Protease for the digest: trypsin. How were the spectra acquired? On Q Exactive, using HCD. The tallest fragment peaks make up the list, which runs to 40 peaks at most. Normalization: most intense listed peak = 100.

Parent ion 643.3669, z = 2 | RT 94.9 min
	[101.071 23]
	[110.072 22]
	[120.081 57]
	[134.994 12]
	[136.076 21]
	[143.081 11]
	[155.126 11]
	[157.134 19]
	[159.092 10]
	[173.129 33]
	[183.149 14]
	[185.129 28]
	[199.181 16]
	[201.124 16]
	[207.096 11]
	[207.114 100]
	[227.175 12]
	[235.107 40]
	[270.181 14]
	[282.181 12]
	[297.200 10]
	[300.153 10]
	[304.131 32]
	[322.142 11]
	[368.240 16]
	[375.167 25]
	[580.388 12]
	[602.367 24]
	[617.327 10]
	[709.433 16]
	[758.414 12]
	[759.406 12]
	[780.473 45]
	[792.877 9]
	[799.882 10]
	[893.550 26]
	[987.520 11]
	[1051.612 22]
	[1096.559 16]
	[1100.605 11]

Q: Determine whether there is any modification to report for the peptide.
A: Yes, modified as follows: a heavy SILAC label on K13.

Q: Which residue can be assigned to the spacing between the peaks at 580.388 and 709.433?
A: The separation is 129.045, consistent with glutamate (E) at residue mass 129.043.

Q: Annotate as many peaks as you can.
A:
* 155.126 = y1
* 297.200 = y3
* 368.240 = y4
* 580.388 = y6
* 709.433 = y7
* 780.473 = y8
* 893.550 = y9
* 1051.612 = y11
* 235.107 = b2
* 322.142 = b3
* 282.181 = y6-NH3^2+
* 304.131 = b3-H2O
* 375.167 = b4-H2O
* 207.114 = a2
* 143.081 = internal-AA
* 157.134 = internal-AL-CO
* 185.129 = internal-AL
* 120.081 = F immonium

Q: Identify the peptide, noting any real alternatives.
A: SFSALAELVAAAK[Label:13C(6)15N(2)] [99%]